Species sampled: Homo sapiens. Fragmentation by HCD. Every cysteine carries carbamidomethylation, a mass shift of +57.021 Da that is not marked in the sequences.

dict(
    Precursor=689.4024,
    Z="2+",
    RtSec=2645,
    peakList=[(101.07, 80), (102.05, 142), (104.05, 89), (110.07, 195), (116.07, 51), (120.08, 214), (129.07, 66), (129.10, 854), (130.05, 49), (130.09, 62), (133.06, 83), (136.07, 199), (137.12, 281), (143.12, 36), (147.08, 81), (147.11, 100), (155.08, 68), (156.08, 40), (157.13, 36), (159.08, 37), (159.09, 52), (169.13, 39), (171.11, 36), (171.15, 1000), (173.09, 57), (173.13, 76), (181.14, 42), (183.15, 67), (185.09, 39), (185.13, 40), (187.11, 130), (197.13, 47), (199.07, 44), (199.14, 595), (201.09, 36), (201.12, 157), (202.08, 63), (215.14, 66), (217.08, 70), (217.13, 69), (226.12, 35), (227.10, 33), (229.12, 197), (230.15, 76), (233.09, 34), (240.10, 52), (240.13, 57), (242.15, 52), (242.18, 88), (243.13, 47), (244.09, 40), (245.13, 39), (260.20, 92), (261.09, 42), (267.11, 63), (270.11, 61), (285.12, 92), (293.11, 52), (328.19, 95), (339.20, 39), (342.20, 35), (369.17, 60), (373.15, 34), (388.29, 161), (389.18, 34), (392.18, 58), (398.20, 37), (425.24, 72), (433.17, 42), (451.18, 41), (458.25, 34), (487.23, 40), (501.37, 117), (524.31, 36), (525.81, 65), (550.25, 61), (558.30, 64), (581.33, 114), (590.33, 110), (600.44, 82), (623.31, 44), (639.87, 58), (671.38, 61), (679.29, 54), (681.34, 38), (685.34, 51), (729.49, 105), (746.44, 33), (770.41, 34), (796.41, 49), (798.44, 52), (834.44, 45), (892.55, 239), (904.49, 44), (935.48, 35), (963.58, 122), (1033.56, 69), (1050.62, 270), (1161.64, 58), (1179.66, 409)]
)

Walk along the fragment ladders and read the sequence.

The 2+ precursor ion, m/z 689.4024, has neutral mass 1376.790 Da.

The y series goes from the C-terminus, and its starting value is water plus a proton (19.018):
y1 147.11: +128.09 = K
y2 260.20: +113.09 = L/I
y3 388.29: +128.09 = K
y4 501.37: +113.08 = L/I
y5 600.44: +99.07 = V
y6 729.49: +129.05 = E
y7 892.55: +163.06 = Y
y8 963.58: +71.03 = A
y9 1050.62: +87.04 = S
y10 1179.66: +129.04 = E
Final y -> MH+: 198.14 = maybe V + V

We read the b series from the N-terminus, starting from a proton (1.007):
b2 199.14: +198.13 = maybe V + V
b3 328.19: +129.05 = E

Result: [gap 198.13]ESAYEVLKLK, incomplete where a mass is shown. I and L are not distinguished.

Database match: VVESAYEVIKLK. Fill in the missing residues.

The gap of 198.13 is VV, calculated 198.137.
The whole peptide comes to 1376.792 Da, against 1376.790 measured.

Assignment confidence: very high, 99%
Peak identities: 102.05 imm. E | 129.10 y1-18 | 130.09 y1-17 | 136.07 imm. Y | 147.11 y1 | 159.08 internal SA | 171.15 a2 | 199.07 internal ES-18 | 199.14 b2 | 201.12 internal VE-28 | 217.08 internal ES | 229.12 internal VE | 242.18 y2-18 | 260.20 y2 | 293.11 internal YE | 328.19 b3 | 342.20 internal EVI | 388.29 y3 | 392.18 internal YEV | 451.18 internal ESAY | 501.37 y4 | 525.81 y9^2 | 581.33 y10-18^2 | 590.33 y10^2 | 600.44 y5 | 639.87 y11^2 | 729.49 y6 | 892.55 y7 | 963.58 y8 | 1050.62 y9 | 1161.64 y10-18 | 1179.66 y10